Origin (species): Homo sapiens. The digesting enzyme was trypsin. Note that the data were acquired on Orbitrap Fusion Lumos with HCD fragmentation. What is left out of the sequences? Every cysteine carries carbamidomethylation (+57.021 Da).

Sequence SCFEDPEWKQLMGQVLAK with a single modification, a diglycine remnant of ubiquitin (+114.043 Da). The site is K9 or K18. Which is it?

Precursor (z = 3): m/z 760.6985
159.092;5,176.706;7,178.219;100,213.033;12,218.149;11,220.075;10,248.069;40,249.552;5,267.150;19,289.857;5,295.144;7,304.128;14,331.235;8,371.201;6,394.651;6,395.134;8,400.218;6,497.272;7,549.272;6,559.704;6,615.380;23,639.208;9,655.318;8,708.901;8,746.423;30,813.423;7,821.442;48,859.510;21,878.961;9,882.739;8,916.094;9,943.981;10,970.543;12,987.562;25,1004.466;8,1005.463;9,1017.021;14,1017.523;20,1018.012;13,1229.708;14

The ion evidence from y6 at 615.380, y7 at 746.423 and y9 at 987.562 matches a modified K9 and not a modification on K18. Position of the modification: K9. Written out: SCFEDPEWK[GG]QLMGQVLAK.

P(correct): 99%
Interpreted peaks:
- 159.092: Imm-W
- 218.149: y2
- 220.075: a2
- 248.069: b2
- 331.235: y3
- 371.201: K[GG]Q internal
- 395.134: b3
- 615.380: y6
- 639.208: b5
- 655.318: PEWK[GG] internal
- 746.423: y7
- 821.442: y13++
- 859.510: y8
- 878.961: y14++
- 970.543: y9-NH3
- 987.562: y9
- 1017.021: y16++
- 1017.523: y16++ M+1
- 1229.708: y10